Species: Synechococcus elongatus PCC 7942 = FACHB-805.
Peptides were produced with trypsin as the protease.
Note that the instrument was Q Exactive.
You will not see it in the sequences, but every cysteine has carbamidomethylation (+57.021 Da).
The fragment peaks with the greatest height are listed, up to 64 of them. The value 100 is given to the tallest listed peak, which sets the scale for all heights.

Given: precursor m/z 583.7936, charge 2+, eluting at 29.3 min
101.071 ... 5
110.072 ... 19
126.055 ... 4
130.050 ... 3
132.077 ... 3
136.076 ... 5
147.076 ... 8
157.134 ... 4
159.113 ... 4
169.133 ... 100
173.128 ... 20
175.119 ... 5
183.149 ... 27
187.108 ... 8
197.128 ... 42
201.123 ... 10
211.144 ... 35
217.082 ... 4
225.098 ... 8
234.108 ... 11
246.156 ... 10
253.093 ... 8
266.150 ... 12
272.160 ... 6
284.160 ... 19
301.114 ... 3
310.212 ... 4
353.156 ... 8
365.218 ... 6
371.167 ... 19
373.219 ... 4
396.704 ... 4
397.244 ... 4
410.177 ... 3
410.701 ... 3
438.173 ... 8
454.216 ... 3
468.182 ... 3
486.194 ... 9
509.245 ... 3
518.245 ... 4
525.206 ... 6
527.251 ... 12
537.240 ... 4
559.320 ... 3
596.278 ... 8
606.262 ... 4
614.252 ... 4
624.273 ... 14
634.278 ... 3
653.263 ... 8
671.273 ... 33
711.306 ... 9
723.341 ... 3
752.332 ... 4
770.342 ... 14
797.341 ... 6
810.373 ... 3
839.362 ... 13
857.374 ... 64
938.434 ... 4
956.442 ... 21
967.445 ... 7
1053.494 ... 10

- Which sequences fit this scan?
  IPVSVGQDHSQ
Estimated probability: 99%

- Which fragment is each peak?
  169.133 internal PV-28, 857.374 y8, 197.128 internal PV, 211.144 b2, 671.273 y6, 183.149 a2, 956.442 y9, 110.072 imm H, 371.167 y3, 284.160 internal PVS, 770.342 y7, 839.362 y8-18, 527.251 y10^2, 266.150 internal PVS-18, 234.108 y2, 1053.494 y10, 486.194 y4, 353.156 y3-18, 225.098 internal HS, 438.173 internal GQDH, 147.076 y1, 653.263 y6-18, 187.108 internal VS, 253.093 internal DH, 101.071 imm Q, 217.082 y2-17, 159.113 internal VS-28, 518.245 y10-18^2, 310.212 b3, 752.332 y7-18, 614.252 y5, 938.434 y9-18, 397.244 b4, 301.114 internal GQD, 468.182 y4-18, 130.050 y1-17